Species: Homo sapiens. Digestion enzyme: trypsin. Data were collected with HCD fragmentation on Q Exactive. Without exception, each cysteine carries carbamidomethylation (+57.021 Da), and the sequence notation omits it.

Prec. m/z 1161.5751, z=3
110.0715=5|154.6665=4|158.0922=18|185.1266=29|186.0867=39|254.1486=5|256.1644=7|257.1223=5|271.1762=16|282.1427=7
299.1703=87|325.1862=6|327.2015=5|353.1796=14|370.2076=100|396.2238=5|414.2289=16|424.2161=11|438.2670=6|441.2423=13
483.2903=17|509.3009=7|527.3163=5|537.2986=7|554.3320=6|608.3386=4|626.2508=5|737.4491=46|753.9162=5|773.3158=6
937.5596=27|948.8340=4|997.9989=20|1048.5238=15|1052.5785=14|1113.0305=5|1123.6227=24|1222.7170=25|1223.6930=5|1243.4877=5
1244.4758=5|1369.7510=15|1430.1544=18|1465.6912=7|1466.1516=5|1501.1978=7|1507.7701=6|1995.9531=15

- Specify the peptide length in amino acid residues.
  It contains 31 residues.

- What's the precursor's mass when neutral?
  3481.703 Da, calculated as (m/z − 1.00728) × 3.

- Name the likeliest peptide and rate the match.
  NALAIAANCCQSITPDEFHFVADSLPLLTQR[+10.0083]
Probability: 99%

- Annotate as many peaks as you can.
  370.2076 [b(4)], 299.1703 [b(3)], 737.4491 [y(6)], 186.0867 [b(2)], 185.1266 [y(1)], 937.5596 [y(8)], 1222.7170 [y(11)], 1123.6227 [y(10)], 997.9989 [y(17)²⁺], 158.0922 [a(2)], 483.2903 [b(5)], 414.2289 [y(3)], 271.1762 [a(3)], 1369.7510 [y(12)], 1048.5238 [y(18)²⁺], 353.1796 [b(4)-NH3], 1052.5785 [y(9)], 509.3009 [y(4)-H2O], 256.1644 [ALA internal], 537.2986 [b(6)-NH3], 282.1427 [b(3)-NH3], 554.3320 [b(6)], 626.2508 [PDEFH internal], 753.9162 [y(13)²⁺], 110.0715 [imm. H], 257.1223 [AAN internal], 527.3163 [y(4)], 327.2015 [AIAA internal], 396.2238 [y(3)-H2O], 608.3386 [b(7)-NH3]

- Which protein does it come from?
  E3 ubiquitin-protein ligase TRIP12 (TRIP12, Q14669), residues 580 to 610.

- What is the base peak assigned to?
  m/z 370.2076 corresponds to b(4), i.e. the first 4 residues (NALA), charge 1+.